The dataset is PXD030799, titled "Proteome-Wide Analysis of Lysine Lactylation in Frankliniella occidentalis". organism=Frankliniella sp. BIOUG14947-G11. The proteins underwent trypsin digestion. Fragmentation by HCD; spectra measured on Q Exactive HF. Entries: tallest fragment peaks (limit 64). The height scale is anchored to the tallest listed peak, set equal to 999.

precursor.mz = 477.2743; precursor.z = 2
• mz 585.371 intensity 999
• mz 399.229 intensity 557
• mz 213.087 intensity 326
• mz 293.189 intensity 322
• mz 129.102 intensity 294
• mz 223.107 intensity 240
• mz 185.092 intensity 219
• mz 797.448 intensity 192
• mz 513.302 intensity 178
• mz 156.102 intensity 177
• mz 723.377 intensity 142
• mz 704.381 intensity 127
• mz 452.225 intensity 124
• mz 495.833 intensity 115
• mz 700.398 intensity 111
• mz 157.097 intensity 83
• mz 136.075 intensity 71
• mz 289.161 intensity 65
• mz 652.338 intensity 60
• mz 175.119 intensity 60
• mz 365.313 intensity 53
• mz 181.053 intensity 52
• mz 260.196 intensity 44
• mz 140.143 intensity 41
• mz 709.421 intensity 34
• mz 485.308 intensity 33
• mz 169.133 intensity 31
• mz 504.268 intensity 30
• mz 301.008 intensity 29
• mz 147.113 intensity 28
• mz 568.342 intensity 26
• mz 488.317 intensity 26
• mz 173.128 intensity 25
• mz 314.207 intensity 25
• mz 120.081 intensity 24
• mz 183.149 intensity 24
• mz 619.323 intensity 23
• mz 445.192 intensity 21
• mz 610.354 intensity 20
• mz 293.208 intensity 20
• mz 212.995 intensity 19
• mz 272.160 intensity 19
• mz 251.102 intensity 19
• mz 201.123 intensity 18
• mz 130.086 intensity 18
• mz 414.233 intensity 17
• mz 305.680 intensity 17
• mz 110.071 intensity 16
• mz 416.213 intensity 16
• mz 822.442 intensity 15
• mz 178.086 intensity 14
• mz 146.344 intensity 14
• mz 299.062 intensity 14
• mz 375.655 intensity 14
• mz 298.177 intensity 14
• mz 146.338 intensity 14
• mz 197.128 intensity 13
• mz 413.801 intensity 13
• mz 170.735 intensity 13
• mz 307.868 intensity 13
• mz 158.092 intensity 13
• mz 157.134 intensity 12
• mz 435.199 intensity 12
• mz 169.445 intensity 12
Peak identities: 175.12 is y1 +R; 488.32 is y3 +K(lac)I; 585.37 is y4 +P; 293.19 is y4^2+; 700.40 is y5 +D; 797.45 is y6 +P; 399.23 is y6^2+; 157.10 is b2 +GV; 158.09 is y1-17; 568.34 is y4-17; 129.10 is a2; 169.13 is VP-28 internal; 185.09 is PD-28 internal; 197.13 is VP internal; 213.09 is PD internal; 298.18 is PK(lac) internal; 314.21 is K(lac)I internal
Peptide call: GVPDPK(lac)IR - 0.90
Modifications: lactylation on K6
Elemental formula: C42H72N12O13
Backbone bonds with an ion: 5 of 7